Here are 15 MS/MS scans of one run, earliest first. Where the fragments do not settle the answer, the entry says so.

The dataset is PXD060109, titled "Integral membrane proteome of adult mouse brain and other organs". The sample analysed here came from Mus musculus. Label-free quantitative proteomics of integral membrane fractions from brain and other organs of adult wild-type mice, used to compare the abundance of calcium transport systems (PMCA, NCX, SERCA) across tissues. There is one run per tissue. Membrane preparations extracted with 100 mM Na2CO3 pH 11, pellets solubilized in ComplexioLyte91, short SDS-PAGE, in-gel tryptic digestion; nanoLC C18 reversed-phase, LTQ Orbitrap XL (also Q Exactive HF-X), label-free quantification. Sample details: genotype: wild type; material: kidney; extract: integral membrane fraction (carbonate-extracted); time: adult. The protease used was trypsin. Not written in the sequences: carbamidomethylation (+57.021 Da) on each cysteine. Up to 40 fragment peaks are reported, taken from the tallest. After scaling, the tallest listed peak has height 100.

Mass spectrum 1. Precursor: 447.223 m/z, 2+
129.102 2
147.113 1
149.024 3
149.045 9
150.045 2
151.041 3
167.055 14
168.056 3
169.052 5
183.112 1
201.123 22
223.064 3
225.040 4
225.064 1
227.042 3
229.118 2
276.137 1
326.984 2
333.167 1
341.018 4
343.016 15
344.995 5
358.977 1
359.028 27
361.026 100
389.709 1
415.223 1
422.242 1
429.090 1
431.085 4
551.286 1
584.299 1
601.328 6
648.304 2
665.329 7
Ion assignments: 129.102 [y1-18]; 147.113 [y1]; 201.123 [a2]; 229.118 [b2]; 333.167 [y5(2+)]; 389.709 [y6(2+)]; 415.223 [precursor-64(2+)]; 422.242 [y3]; 551.286 [y4]; 601.328 [y5-64]; 648.304 [y5-17]; 665.329 [y5]
Possible identities:
  DINEM(ox)KK: 90%
Modifications: oxidation on M5 | Backbone bonds with an ion: 5 of 6 | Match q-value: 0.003 | Organism: Mus musculus | Order not shown by the fragments: M5-K6

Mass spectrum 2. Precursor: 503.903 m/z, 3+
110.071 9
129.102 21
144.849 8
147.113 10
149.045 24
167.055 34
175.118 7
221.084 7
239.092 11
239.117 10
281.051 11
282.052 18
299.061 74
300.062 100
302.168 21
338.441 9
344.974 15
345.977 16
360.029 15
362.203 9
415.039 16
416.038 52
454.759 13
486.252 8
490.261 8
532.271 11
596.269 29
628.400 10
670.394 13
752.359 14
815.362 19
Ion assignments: 129.102 [y1-18]; 147.113 [y1]; 362.203 [y3]; 532.271 [y5-64]; 596.269 [y5]; 752.359 [y7]; 815.362 [b7]
Possible identities:
  NQREETGVSM(ox)SQK: 90%
Modifications: oxidation on M10 | Backbone bonds with an ion: 5 of 12 | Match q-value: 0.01 | Organism: Mus musculus | Order not shown by the fragments: N1-T6, S9-M10, S11-Q12

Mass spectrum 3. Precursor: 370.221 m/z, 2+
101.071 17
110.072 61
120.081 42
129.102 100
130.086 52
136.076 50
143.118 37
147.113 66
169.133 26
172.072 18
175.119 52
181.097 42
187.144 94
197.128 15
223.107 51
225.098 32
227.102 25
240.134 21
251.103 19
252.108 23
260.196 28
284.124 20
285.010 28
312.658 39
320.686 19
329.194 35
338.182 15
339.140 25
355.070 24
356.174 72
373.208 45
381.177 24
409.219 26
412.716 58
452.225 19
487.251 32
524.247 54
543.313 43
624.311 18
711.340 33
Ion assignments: 129.102 [y1-18]; 130.086 [y1-17]; 147.113 [y1]; 169.133 [a2]; 197.128 [b2]; 260.196 [y2]; 320.686 [y6(2+)]; 543.313 [y5]
Possible identities:
  VPPADLK: 95%
Modifications: none | Backbone bonds with an ion: 4 of 6 | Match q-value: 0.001 | Organism: Mus musculus | Order not shown by the fragments: P3-D5

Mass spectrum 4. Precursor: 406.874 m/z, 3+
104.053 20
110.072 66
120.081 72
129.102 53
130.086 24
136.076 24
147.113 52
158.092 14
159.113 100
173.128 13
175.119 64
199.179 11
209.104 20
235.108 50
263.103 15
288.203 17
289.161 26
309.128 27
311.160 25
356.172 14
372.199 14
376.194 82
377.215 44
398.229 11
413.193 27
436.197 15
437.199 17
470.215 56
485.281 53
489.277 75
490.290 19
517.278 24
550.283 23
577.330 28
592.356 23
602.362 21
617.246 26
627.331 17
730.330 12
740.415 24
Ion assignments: 104.053 [imm(M)]; 110.072 [imm(H)]; 120.081 [imm(F)]; 158.092 [y1-17]; 175.119 [y1]; 209.104 [b2]; 289.161 [y2]; 309.128 [b5(2+)]; 356.172 [b3]; 376.194 [y3]; 470.215 [b4]; 489.277 [y4]; 602.362 [y5]; 617.246 [b5]; 730.330 [b6]
Possible identities:
  HAFNM(ox)LISNR: 99%
Modifications: oxidation on M5 | Backbone bonds with an ion: 8 of 9 | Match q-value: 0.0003 | Organism: Mus musculus | Order not shown by the fragments: H1-A2

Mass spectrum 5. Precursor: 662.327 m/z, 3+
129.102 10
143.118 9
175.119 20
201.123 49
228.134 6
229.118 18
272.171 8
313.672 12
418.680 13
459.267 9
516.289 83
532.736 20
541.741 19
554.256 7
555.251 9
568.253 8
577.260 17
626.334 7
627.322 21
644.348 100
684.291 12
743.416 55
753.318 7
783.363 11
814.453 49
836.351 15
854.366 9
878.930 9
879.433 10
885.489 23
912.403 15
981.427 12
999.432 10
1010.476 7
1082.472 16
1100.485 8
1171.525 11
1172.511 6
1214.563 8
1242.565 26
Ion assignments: 175.119 [y1]; 201.123 [a2]; 228.134 [int. VQ]; 229.118 [b2]; 459.267 [y4]; 516.289 [y5]; 541.741 [b10-18(2+)]; 555.251 [int. PREGD]; 577.260 [b11-18(2+)]; 627.322 [y6-17]; 644.348 [y6]; 684.291 [int. PREGDE]; 743.416 [y7]; 783.363 [b7]; 814.453 [y8]; 878.930 [y17(2+)]; 879.433 [y17(2+) iso1]; 885.489 [y9]; 912.403 [b8]; 981.427 [b9-18]; 999.432 [b9]; 1082.472 [b10-18]; 1100.485 [b10]; 1171.525 [b11]; 1214.563 [a12]; 1242.565 [b12]
Possible identities:
  DLPREGDESTAAVQGNGLR: 99%
Modifications: none | Backbone bonds with an ion: 11 of 18 | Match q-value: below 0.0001 | Organism: Mus musculus | Order not shown by the fragments: D1-L2, P3-D7, N16-L18

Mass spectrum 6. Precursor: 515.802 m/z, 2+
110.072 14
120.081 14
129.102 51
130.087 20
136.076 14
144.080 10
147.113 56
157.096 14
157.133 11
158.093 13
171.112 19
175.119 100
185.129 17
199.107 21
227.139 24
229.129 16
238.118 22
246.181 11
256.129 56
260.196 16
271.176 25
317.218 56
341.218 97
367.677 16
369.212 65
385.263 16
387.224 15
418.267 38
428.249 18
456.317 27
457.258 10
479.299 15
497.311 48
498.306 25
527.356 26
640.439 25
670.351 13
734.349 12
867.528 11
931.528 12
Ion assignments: 129.102 [a2]; 130.087 [y1-17]; 147.113 [y1]; 157.096 [b2]; 246.181 [y2]; 456.317 [y4]; 457.258 [y9-18(2+)]; 527.356 [y5]; 640.439 [y6]; 867.528 [y9-64]; 931.528 [y9]
Possible identities:
  VGSM(ox)IAPLVK: 99%
Modifications: oxidation on M4 | Backbone bonds with an ion: 7 of 9 | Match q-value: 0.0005 | Organism: Mus musculus | Order not shown by the fragments: S3-M4, P7-L8

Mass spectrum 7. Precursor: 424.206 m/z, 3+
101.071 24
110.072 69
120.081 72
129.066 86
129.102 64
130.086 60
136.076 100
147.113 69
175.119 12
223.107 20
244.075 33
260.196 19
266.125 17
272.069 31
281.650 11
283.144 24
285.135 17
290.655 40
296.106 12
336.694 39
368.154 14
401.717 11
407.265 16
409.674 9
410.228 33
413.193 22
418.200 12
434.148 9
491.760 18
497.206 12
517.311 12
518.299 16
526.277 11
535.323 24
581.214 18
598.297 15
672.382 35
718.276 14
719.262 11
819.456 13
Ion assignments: 101.071 [a1]; 110.072 [imm(H)]; 120.081 [imm(F)]; 129.102 [y1-18]; 130.086 [y1-17]; 136.076 [imm(Y)]; 147.113 [y1]; 260.196 [y2]; 266.125 [int. HQ]; 272.069 [b2-17]; 285.135 [int. FH]; 336.694 [y5(2+)]; 401.717 [y6-17(2+)]; 407.265 [y3]; 410.228 [y6(2+)]; 413.193 [int. FHQ]; 418.200 [precursor-18(3+)]; 434.148 [b3-18]; 491.760 [y7(2+)]; 497.206 [b7-18(2+)]; 517.311 [y4-18]; 518.299 [y4-17]; 526.277 [int. HQFL]; 535.323 [y4]; 581.214 [b4-18]; 672.382 [y5]; 718.276 [b5-18]; 719.262 [b5-17]; 819.456 [y6]
Possible identities:
  QCYFHQFLK: 99%
Modifications: only the fixed ones | Backbone bonds with an ion: 7 of 8 | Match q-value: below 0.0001 | Organism: Mus musculus | Order not shown by the fragments: Q1-C2

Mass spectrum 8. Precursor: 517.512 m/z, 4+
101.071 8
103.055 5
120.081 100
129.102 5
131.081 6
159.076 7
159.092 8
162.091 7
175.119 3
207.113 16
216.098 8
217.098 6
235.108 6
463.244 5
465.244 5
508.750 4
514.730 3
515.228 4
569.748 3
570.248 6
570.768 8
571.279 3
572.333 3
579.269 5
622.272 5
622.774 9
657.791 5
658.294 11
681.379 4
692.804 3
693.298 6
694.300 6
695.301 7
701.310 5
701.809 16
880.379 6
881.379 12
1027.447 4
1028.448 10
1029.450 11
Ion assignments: 101.071 [imm(Q)]; 175.119 [y1]; 681.379 [y5]
Possible identities:
  IKLNDDDLGECLHQIQR: 60%
  anything else: 40%

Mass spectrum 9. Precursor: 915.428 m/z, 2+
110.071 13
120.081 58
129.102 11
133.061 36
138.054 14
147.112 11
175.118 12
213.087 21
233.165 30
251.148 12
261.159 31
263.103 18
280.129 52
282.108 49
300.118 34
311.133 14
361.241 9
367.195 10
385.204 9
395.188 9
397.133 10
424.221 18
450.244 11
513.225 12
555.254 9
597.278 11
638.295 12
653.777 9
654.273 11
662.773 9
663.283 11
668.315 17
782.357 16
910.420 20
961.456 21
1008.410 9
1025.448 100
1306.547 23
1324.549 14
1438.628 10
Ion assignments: 110.071 [imm(H)]; 120.081 [imm(F)]; 133.061 [y1]; 213.087 [int. DP]; 233.165 [int. LF-28]; 251.148 [b2]; 261.159 [int. LF]; 263.103 [y2-17]; 280.129 [y2]; 282.108 [int. PDS-18]; 300.118 [int. PDS]; 450.244 [b4]; 513.225 [b9(2+)]; 597.278 [b5]; 653.777 [b12-18(2+)]; 654.273 [b12-17(2+)]; 662.773 [b12(2+)]; 668.315 [b6]; 782.357 [b7]; 910.420 [b8]; 1008.410 [b9-17]; 1025.448 [b9]; 1306.547 [b12-18]; 1324.549 [b12]
Possible identities:
  HIAQM(ox)ANQDPDSILFN: 99%
Modifications: oxidation on M5 | Backbone bonds with an ion: 10 of 15 | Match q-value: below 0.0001 | Organism: Mus musculus | Order not shown by the fragments: H1-I2, A3-Q4, P10-S12

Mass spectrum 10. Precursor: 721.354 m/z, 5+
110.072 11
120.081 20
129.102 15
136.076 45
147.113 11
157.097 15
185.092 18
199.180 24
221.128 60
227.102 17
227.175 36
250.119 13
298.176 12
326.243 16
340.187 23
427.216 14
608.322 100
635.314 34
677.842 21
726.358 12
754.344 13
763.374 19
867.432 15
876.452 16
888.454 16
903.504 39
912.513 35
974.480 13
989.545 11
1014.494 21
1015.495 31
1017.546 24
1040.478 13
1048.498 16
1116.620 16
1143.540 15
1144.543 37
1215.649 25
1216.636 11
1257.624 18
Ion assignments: 110.072 [imm(H)]; 120.081 [imm(F)]; 129.102 [y1-18]; 136.076 [imm(Y)]; 147.113 [y1]; 221.128 [a2]; 726.358 [int. PNHYTI]; 867.432 [b15(2+)]; 888.454 [y7]; 974.480 [b8]; 1048.498 [y18(2+)]
Possible identities:
  TFPNHYTIVTGLYPESHGIIDNNMYDVHLNK: 60%
  anything else: 40%

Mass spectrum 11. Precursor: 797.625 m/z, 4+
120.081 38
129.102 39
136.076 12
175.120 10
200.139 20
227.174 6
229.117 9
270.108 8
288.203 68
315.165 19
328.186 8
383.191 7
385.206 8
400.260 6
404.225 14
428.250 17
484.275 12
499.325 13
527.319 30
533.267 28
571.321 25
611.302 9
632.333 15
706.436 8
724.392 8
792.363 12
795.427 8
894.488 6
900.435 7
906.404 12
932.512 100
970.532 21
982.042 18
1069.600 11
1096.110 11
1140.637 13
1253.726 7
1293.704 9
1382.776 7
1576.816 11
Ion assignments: 120.081 [imm(F)]; 175.120 [y1]; 404.225 [y4]; 533.267 [y5]; 632.333 [y6]; 792.363 [y7]; 900.435 [b16(2+)]; 906.404 [y8]
Possible identities:
  SPDFTNENPLETRNIAFFSTNCVEGTAR: 90%
Modifications: only the fixed ones | Backbone bonds with an ion: 7 of 27 | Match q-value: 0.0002 | Organism: Mus musculus | Order not shown by the fragments: S1-A16, F17-T20, G25-A27
Probable co-eluting peptide: AKDIVPGDIVEIAVGDKVPADIR/3 at m/z 797.45, with 200.139 [b2]; 288.203 [y2]; 315.165 [b3]; 428.250 [b4]; 527.319 [b5]; 571.321 [y5]; 970.532 [y9]; 1069.600 [y10]; 1140.637 [y11]; 1253.726 [y12]

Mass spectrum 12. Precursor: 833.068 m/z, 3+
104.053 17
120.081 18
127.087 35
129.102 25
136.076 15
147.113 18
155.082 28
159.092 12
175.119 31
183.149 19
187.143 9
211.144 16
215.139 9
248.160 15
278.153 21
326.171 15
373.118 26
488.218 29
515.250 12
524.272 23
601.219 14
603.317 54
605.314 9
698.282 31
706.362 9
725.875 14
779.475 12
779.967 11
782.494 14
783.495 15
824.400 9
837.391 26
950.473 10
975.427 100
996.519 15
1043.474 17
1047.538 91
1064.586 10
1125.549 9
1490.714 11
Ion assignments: 104.053 [imm(M)]; 129.102 [y1-18]; 147.113 [y1]; 248.160 [y2]; 524.272 [y9(2+)]; 605.314 [y5]; 706.362 [y6]; 837.391 [y7]; 950.473 [y8]; 1047.538 [y9]
Possible identities:
  ALEQGM(ox)ELSGSSMIPIMTEVETK: 45%
  ALEQGMELSGSSM(ox)IPIMTEVETK: 45%
Organism: Mus musculus

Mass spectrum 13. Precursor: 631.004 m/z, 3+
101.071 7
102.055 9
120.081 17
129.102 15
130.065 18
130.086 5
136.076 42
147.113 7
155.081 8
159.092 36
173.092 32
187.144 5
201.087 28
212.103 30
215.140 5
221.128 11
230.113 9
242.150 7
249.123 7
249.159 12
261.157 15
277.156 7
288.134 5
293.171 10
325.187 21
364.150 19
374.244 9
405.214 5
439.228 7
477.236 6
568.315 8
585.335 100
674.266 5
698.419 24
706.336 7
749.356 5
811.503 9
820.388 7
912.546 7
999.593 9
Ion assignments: 101.071 [imm(Q)]; 102.055 [imm(E)]; 129.102 [y1-18]; 130.086 [y1-17]; 136.076 [imm(Y)]; 147.113 [y1]; 159.092 [imm(W)]; 173.092 [a2]; 187.144 [int. TL-28]; 201.087 [b2]; 212.103 [int. PN]; 215.140 [int. TL]; 230.113 [int. QT]; 242.150 [int. LQ]; 249.159 [int. YL-28]; 261.157 [y2]; 277.156 [int. YL]; 288.134 [int. TW]; 293.171 [y5(2+)]; 325.187 [int. LPN]; 364.150 [b3]; 405.214 [int. YLQ]; 439.228 [int. PNIN]; 477.236 [b4]; 585.335 [y5]; 698.419 [y6]; 706.336 [b6]; 811.503 [y7]; 912.546 [y8]
Possible identities:
  AEYLQTWSTLLPNINK: 99%
Modifications: none | Backbone bonds with an ion: 10 of 15 | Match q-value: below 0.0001 | Organism: Mus musculus | Order not shown by the fragments: A1-E2, Q5-T6, W7-S8, P12-I14

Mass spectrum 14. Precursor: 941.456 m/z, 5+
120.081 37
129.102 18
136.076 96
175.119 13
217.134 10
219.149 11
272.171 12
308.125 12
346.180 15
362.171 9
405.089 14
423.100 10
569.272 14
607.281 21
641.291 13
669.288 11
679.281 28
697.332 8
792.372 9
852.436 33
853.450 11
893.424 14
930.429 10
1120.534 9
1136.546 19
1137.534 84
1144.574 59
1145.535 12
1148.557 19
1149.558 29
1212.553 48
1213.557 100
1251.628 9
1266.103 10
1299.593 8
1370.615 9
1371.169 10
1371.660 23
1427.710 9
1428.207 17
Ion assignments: 120.081 [imm(F)]; 136.076 [imm(Y)]; 175.119 [y1]; 308.125 [int. SGY]; 346.180 [y3]; 569.272 [y10(2+)]; 679.281 [y6]; 792.372 [y7]; 893.424 [y8]; 1137.534 [y10]; 1266.103 [b21(2+)]; 1371.169 [b23(2+)]; 1371.660 [b23(2+) iso1]; 1427.710 [b24(2+)]; 1428.207 [b24(2+) iso1]
Possible identities:
  FKESIQTLGYVDDFYQVHCISPLLYESGYIPFTISMDNGR: 60%
  anything else: 40%

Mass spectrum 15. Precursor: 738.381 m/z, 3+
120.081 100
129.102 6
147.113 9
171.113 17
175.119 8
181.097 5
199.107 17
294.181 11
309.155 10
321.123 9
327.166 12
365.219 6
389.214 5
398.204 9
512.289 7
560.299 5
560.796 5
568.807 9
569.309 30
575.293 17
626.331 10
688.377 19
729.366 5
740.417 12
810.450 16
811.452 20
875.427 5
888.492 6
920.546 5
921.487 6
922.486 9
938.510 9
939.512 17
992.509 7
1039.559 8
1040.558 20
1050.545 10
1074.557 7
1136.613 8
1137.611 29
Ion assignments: 120.081 [imm(F)]; 175.119 [y1]; 389.214 [y3]; 575.293 [y4]; 688.377 [y5]; 875.427 [b8-18]; 888.492 [y7]; 992.509 [b9]; 1074.557 [y9]
Possible identities:
  YPTPYGITVFGESIIWVDR: 90%
Modifications: none | Backbone bonds with an ion: 7 of 18 | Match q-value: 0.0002 | Organism: Mus musculus | Order not shown by the fragments: Y1-V9, G11-E12, S13-I14, V17-D18